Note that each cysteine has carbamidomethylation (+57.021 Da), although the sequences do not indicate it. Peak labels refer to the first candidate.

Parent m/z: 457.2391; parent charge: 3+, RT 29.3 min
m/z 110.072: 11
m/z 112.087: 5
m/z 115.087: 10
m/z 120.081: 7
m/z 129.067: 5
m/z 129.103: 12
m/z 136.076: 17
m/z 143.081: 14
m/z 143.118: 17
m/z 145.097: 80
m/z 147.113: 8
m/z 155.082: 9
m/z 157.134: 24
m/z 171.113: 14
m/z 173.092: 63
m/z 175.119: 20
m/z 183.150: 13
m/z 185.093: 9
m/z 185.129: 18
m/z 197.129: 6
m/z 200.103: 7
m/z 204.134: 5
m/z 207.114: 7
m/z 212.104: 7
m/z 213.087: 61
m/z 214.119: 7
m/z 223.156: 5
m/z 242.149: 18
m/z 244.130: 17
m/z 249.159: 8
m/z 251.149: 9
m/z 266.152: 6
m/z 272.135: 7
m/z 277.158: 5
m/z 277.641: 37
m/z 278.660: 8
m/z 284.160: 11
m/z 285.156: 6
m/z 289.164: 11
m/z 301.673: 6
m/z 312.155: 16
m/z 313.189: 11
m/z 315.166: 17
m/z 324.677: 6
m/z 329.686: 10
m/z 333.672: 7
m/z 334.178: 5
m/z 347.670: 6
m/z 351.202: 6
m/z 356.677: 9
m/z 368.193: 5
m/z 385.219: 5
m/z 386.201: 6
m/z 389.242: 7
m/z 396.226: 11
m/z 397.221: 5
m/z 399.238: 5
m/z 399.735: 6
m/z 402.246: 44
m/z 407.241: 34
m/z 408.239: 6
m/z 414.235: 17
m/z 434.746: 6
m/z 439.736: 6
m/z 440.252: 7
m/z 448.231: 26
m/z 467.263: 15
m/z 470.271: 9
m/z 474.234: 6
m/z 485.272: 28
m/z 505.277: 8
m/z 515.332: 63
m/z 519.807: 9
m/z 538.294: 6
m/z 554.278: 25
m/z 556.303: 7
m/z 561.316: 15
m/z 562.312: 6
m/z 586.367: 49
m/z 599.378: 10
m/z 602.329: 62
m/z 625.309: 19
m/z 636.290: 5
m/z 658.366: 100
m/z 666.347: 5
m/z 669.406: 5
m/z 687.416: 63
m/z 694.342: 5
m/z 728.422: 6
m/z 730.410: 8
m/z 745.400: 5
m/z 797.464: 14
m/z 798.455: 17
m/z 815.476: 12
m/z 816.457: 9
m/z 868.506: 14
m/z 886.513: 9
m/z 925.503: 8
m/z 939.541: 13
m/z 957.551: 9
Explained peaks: immonium H 110.07, immonium R-NH3 112.09, y1+ 175.12, a2+ 223.16, b2+ 251.15, b5++ 277.64, y5++ 329.69, b7-H2O++ 347.67, b7++ 356.68, internal PIW 397.22, b4+ 407.24, y3+ 448.23, b5+ 554.28, y4+ 561.32, b6+ 625.31, y5+ 658.37, b7-H2O+ 694.34, y6+ 745.40
Sequences that fit:
1. HLGVM[Oxidation]ASPIWSR (confident)
PTMs: oxidation on M5
Theoretical neutral mass: 1368.6972 Da
Precursor error: -1.3 ppm
Observed mass: 1368.695 Da
Residues the ladder does not order: H1-L2, G3-V4, W10-S11
Likely interfering peptide: TAAAVAAQTAILNR, charge 3, m/z 457.60; its peaks: b2+ 173.09, b3+ 244.13, y2+ 289.16, b4+ 315.17, y3+ 402.25, b5+ 414.24, b6+ 485.27, y4+ 515.33, y5+ 586.37, y6+ 687.42, y7+ 815.48, y8+ 886.51, y9+ 957.55

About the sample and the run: Origin (species): Scophthalmus maximus. Experimental condition: material: liver lipid droplets; time: 48 hours post-injection; treatment: PBS injection (control). The sample was digested using trypsin. These are HCD spectra acquired on Q Exactive HF.